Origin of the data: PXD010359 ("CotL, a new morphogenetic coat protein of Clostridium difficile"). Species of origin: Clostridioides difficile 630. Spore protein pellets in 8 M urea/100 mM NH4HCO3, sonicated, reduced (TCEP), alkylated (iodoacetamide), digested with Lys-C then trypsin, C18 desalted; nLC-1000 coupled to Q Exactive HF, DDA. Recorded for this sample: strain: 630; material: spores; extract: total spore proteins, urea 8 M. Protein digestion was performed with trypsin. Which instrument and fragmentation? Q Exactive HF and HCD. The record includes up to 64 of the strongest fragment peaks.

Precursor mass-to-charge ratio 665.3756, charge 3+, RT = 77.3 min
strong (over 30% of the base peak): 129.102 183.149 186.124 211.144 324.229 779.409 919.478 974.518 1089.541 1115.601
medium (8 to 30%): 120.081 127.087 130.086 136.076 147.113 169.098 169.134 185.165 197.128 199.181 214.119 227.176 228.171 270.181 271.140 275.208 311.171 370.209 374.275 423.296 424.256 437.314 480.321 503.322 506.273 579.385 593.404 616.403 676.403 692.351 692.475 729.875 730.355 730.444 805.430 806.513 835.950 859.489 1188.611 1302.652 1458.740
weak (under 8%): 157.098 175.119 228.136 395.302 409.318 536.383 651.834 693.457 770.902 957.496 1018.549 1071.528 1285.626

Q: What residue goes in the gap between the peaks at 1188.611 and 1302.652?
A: A residue mass of 114.043, that of asparagine (N), matches the observed gap of 114.041.

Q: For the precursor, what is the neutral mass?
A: 1993.105 Da, found by subtracting 1.00728 from the m/z and multiplying the difference by 3.

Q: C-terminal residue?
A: Lysine, i.e. K.

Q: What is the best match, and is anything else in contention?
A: IPLIVGVNVDDENLEVKK
Match confidence: 99%

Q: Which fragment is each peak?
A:
m/z 211.144: b(2)
m/z 183.149: a(2)
m/z 1089.541: y(9)
m/z 324.229: b(3)
m/z 129.102: y(1)-H2O
m/z 974.518: y(8)
m/z 779.409: y(14)^2
m/z 1302.652: y(11)
m/z 692.351: y(12)-H2O^2
m/z 147.113: y(1)
m/z 579.385: int(PLIVGV)
m/z 729.875: y(13)^2
m/z 423.296: int(PLIV)
m/z 275.208: y(2)
m/z 593.404: b(6)
m/z 480.321: int(PLIVG)
m/z 374.275: y(3)
m/z 835.950: y(15)^2
m/z 199.181: int(LI-CO)
m/z 227.176: int(LI)
m/z 1458.740: y(13)
m/z 806.513: b(8)
m/z 1188.611: y(10)
m/z 437.314: b(4)
m/z 692.475: b(7)
m/z 130.086: y(1)-NH3
m/z 228.171: int(VK)
m/z 859.489: y(7)
m/z 271.140: int(GVN)
m/z 503.322: y(4)
m/z 370.209: int(VGVN)
m/z 270.181: int(IVG)
m/z 730.444: y(6)
m/z 616.403: y(5)
m/z 536.383: b(5)
m/z 770.902: y(14)-NH3^2
m/z 157.098: int(VG)
m/z 1285.626: y(11)-NH3
m/z 409.318: a(4)
m/z 651.834: y(11)^2
m/z 957.496: y(8)-NH3
m/z 1071.528: y(9)-H2O
m/z 228.136: int(NL)
Likely co-fragmented peptide: NVPVNIWPYAR, 2+, precursor 664.86. Ions: y(1) 175.119, b(2) 214.119, b(3) 311.171, y(4) 506.273, y(6) 805.430, y(7) 919.478, y(8) 1018.549, y(9) 1115.601